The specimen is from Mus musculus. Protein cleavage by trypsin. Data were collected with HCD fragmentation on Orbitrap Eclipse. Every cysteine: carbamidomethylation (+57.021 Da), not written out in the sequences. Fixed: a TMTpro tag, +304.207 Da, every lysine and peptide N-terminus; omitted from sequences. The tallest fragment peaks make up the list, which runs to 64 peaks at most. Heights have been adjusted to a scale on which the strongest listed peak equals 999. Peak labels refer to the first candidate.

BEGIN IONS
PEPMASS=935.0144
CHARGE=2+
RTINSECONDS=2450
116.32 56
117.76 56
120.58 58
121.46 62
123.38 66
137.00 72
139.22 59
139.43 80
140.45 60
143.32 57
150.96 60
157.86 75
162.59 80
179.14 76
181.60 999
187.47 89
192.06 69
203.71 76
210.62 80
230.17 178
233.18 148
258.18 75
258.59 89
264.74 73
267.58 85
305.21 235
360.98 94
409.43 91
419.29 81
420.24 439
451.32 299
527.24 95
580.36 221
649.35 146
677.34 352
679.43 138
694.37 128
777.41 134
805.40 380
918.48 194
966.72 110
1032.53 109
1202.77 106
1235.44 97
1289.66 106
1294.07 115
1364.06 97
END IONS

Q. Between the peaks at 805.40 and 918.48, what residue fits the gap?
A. The interval measures 113.08 and matches leucine or isoleucine (L/I), residue mass 113.08.

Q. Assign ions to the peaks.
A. 305.21: whole tag, 420.24: b1, 451.32: y1, 580.36: y2, 649.35: a3, 677.34: b3, 679.43: y3, 777.41: a4, 805.40: b4, 918.48: b5, 1032.53: b6, 1289.66: b9

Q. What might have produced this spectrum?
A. DEQQINSAVEK
How sure: confident, 99%

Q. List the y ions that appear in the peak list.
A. y1, y2 and y3.